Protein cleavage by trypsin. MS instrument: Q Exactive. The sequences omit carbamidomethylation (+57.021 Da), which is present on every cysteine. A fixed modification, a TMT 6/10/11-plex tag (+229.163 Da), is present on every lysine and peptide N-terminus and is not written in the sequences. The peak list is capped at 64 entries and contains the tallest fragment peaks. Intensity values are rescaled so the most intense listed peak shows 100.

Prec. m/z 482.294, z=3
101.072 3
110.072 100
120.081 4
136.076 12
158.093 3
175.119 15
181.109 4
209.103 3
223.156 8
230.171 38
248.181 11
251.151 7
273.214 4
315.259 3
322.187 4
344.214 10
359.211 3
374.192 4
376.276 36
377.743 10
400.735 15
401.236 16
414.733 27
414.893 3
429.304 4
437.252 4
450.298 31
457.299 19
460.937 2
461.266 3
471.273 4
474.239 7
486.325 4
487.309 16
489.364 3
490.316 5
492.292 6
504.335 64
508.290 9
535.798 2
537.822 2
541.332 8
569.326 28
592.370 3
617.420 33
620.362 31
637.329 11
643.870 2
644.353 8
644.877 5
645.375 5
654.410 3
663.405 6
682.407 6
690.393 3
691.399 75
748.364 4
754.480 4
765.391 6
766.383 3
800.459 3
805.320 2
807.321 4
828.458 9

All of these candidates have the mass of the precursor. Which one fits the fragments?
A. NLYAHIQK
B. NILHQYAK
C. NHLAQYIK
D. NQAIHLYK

Answer: A
Matches among the b and y ions: 12 for A, 3 for B, 3 for C and 3 for D.

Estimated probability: 0.99
Interpreted peaks:
mz,ion
101.07,immonium Q
110.07,immonium H
136.08,immonium Y
181.11,int(AH-CO)
209.10,int(AH)
223.16,int(HI-CO)
230.17,whole tag
251.15,int(HI)
322.19,int(AHI)
344.21,b1
376.28,y1
377.74,y4 2+
414.73,b5 2+
429.30,a2
457.30,b2
471.27,b6 2+
486.33,y2-H2O
487.31,y2-NH3
504.34,y2
592.37,a3
617.42,y3
620.36,b3
663.41,a4
691.40,b4
754.48,y4
800.46,a5
828.46,b5